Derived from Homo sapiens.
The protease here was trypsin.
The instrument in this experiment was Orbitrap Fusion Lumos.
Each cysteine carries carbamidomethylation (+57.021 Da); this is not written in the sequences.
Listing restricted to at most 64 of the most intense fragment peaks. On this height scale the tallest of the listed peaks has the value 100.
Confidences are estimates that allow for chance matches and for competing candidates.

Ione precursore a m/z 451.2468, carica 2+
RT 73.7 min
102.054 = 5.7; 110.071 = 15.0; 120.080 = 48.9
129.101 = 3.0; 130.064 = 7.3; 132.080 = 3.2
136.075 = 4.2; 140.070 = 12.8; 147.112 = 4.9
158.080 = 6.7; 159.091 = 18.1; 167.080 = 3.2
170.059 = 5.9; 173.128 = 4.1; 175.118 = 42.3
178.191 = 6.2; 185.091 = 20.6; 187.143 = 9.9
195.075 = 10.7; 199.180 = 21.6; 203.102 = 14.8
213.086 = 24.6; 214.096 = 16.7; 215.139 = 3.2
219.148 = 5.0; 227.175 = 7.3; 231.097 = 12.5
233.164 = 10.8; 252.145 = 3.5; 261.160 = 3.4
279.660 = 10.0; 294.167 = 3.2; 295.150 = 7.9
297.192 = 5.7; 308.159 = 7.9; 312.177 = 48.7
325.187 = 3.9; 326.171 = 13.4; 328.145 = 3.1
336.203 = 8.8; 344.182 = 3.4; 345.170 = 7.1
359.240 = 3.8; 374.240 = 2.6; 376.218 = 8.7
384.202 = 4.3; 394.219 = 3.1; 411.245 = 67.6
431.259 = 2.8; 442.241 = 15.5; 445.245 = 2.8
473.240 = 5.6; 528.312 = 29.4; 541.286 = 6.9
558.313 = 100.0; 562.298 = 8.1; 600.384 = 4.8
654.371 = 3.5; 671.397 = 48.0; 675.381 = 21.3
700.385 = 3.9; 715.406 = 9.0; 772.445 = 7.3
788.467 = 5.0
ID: ETLFVHR
Estimated probability: 99%
Modified residues: none | Share of listed intensity explained: 65% | Cleavages seen: 6 of 6 | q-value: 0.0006 | From protein: Very-long-chain enoyl-CoA reductase (TECR, Q9NZ01) | Observed mass: 900.479 Da
Matched peaks: 102.054 (a1), 110.071 (imm(H)), 120.080 (imm(F)), 175.118 (y1), 187.143 (int TL-CO), 203.102 (a2), 213.086 (b2-H2O), 215.139 (int TL), 231.097 (b2), 233.164 (int LF-CO), 261.160 (int LF), 279.660 (y4 2+), 294.167 (y2-H2O), 295.150 (y2-NH3), 312.177 (y2), 326.171 (b3-H2O), 336.203 (y5 2+), 344.182 (b3), 384.202 (int FVH), 394.219 (y3-NH3), 411.245 (y3), 442.241 (prec-H2O 2+), 473.240 (b4-H2O), 541.286 (y4-NH3), 558.313 (y4), 654.371 (y5-NH3), 671.397 (y5), 772.445 (y6)